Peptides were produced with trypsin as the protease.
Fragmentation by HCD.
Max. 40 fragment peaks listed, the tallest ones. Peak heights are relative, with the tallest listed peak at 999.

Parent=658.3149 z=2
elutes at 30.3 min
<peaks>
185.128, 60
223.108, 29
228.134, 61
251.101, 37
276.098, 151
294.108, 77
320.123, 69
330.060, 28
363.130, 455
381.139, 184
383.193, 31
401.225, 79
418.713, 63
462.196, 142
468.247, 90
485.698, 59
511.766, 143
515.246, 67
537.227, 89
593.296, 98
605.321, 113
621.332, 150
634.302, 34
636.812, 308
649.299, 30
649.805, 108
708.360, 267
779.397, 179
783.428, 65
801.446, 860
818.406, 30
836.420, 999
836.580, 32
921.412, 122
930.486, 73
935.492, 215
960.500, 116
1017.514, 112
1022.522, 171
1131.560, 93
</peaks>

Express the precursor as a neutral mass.
1314.615 Da, where the mass equals 2 times (m/z − 1.00728).

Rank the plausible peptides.
1) (carb)-SYSVGASGSSSRK	0.99

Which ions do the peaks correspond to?
internal YS-28 223.11 | internal VGA 228.13 | internal YS 251.10 | b2-18 276.10 | b2 294.11 | b3-18 363.13 | b3 381.14 | y9^2 418.71 | b4-18 462.20 | y10^2 468.25 | y11^2 511.77 | b5 537.23 | y12^2 593.30 | y6 621.33 | p-17^2 649.81 | y7 708.36 | y8 779.40 | y9-18 818.41 | y9 836.42 | y10 935.49 | y11 1022.52

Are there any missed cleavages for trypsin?
The peptide has 1, after R12.

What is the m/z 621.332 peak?
That peak, m/z 621.332, is y6: the last 6 residues (GSSSRK), charge 1+.

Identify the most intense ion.
Assignment for m/z 836.420: y9, i.e. the last 9 residues (GASGSSSRK), charge 1+.